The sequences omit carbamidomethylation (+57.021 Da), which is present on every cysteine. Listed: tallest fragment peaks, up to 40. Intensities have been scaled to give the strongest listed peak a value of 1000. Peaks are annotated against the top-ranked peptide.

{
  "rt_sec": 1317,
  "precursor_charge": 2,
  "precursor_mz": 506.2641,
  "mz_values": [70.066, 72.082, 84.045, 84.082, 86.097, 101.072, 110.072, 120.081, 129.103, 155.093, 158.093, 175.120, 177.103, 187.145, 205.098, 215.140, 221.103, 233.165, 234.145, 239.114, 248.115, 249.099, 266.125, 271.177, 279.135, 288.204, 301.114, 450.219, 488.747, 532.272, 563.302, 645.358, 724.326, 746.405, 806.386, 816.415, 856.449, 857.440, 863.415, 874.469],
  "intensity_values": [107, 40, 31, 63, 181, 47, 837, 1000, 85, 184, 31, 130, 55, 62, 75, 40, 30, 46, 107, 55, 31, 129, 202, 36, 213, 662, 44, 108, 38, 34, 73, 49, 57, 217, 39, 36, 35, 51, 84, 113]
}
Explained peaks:
m/z 84.045: imm. E-H2O
m/z 86.097: imm. L/I
m/z 101.072: imm. Q
m/z 110.072: imm. H
m/z 158.093: y1-NH3+
m/z 175.120: y1+
m/z 187.145: int. TL-CO
m/z 215.140: int. TL
m/z 248.115: b2-H2O+
m/z 249.099: b2-NH3+
m/z 266.125: b2+
m/z 271.177: y2-NH3+
m/z 288.204: y2+
m/z 532.272: y4+
m/z 645.358: y5+
m/z 724.326: b6+
m/z 746.405: y6+
m/z 856.449: y7-H2O+
m/z 857.440: y7-NH3+
m/z 874.469: y7+
Assignment: HQTLEDLR
Match probability: 0.99
Chemical formula: C42H70N14O15 | Intensity explained: 54% | Backbone bonds with an ion: 6 of 7 | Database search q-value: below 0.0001 | Neutral mass: 1010.514 Da
Probable co-eluting peptide: FGDQLSESK/2 at m/z 505.74, with b2+ 205.098, y2+ 234.145, y4+ 450.219, y5+ 563.302, y7+ 806.386, y8+ 863.415

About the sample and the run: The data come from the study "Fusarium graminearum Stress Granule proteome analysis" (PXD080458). The biological material was derived from Fusarium graminearum. Sample conditions: extract: stress granule-enriched fraction. The protease used was trypsin. MS instrument: Q Exactive.